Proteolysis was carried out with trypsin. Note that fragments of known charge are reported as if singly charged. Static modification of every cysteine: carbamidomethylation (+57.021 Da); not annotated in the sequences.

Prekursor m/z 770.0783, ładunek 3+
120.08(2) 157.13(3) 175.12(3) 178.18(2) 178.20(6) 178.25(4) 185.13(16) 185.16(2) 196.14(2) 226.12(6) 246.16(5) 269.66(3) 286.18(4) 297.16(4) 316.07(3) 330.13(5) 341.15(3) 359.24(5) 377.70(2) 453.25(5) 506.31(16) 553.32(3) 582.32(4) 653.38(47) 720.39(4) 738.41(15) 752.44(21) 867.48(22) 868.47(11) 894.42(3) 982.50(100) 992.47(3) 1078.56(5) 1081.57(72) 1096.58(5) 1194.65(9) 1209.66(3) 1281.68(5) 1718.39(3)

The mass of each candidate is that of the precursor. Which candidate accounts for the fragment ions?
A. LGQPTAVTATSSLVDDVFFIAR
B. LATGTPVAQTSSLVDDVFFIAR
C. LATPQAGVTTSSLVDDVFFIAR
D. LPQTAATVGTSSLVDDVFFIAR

C, sequence LATPQAGVTTSSLVDDVFFIAR.

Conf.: near certain
Fragment ions:
120.08 immonium F
157.13 a2
175.12 y1
185.13 b2
226.12 internal PQ
246.16 y2
286.18 b3
297.16 internal PQA
330.13 internal VDD
359.24 y3
453.25 internal PQAGV
506.31 y4
582.32 b6
653.38 y5
738.41 b8
752.44 y6
867.48 y7
982.50 y8
1081.57 y9
1096.58 b12-H2O
1194.65 y10
1209.66 b13-H2O
1281.68 y11